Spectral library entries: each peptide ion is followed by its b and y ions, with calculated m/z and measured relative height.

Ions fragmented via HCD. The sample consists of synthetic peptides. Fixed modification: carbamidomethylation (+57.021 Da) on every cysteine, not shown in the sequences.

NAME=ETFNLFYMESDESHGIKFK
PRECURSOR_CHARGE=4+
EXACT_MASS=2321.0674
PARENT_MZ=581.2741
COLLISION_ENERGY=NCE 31
[147.1128, 200] [y1]
[231.0975, 80] [b2]
[294.1812, 290] [y2]
[365.2239, 50] [y6^2]
[378.1660, 30] [b3]
[408.7400, 60] [y7^2]
[422.2762, 170] [y3]
[469.8906, 20] [y12^3]
[473.2613, 120] [y8^2]
[492.2089, 170] [b4]
[524.2451, 40] [y13^3]
[530.7747, 160] [y9^2]
[535.3602, 30] [y4]
[574.2908, 829] [y10^2]
[592.3817, 230] [y5]
[605.2930, 430] [b5]
[638.8120, 919] [y11^2]
[704.3323, 999] [y12^2]
[729.4406, 140] [y6]
[752.3614, 140] [b6]
[785.8640, 589] [y13^2]
[816.4727, 150] [y7]
[859.3981, 70] [y14^2]
[915.4247, 50] [b7]
[945.5153, 80] [y8]
[1060.5422, 80] [y9]
[1147.5742, 150] [y10]
[1276.6168, 100] [y11]
[1407.6573, 20] [y12]

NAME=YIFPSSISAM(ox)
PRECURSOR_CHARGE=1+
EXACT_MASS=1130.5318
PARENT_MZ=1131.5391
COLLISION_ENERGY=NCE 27
[166.0532, 50] [y1]
[237.0903, 40] [y2]
[277.1547, 100] [b2]
[324.1224, 80] [y3]
[424.2231, 80] [b3]
[437.2065, 60] [y4]
[521.2758, 20] [b4]
[524.2385, 70] [y5]
[608.3079, 40] [b5]
[611.2705, 10] [y6]
[695.3399, 110] [b6]
[708.3232, 999] [y7]
[808.4240, 140] [b7]
[855.3917, 460] [y8]
[895.4560, 60] [b8]
[966.4931, 70] [b9]

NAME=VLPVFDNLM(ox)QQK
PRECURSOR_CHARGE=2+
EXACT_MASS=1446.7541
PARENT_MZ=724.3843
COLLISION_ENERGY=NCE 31
[147.1128, 90] [y1]
[213.1598, 150] [b2]
[275.1714, 40] [y2]
[310.2125, 70] [b3]
[403.2299, 50] [y3]
[409.2809, 10] [b4]
[520.2475, 50] [y8^2]
[550.2654, 110] [y4]
[569.7817, 30] [y9^2]
[618.3081, 999] [y10^2]
[663.3494, 50] [y5]
[674.8501, 50] [y11^2]
[777.3923, 120] [y6]
[892.4193, 160] [y7]
[1039.4877, 559] [y8]
[1138.5562, 100] [y9]
[1235.6089, 220] [y10]

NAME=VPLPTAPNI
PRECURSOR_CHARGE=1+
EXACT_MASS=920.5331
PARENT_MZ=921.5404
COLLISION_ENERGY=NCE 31
[197.1284, 190] [b2]
[246.1448, 80] [y2]
[310.2125, 190] [b3]
[343.1976, 999] [y3]
[407.2653, 70] [b4]
[414.2347, 260] [y4]
[508.3130, 100] [b5]
[515.2824, 10] [y5]
[579.3501, 519] [b6]
[612.3351, 919] [y6]
[676.4028, 10] [b7]
[725.4192, 80] [y7]
[790.4457, 40] [b8]
[822.4720, 100] [y8]

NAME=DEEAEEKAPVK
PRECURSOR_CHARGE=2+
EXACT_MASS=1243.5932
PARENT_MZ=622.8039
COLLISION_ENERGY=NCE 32
[147.1128, 430] [y1]
[245.0768, 999] [b2]
[246.1812, 170] [y2]
[343.2340, 569] [y3]
[374.1194, 539] [b3]
[414.2711, 320] [y4]
[436.2478, 250] [y8^2]
[500.7691, 390] [y9^2]
[542.3661, 380] [y5]
[671.4086, 360] [y6]
[800.4512, 500] [y7]
[871.4883, 669] [y8]
[902.3738, 290] [b8]
[1000.5309, 490] [y9]
[1098.4950, 240] [b10]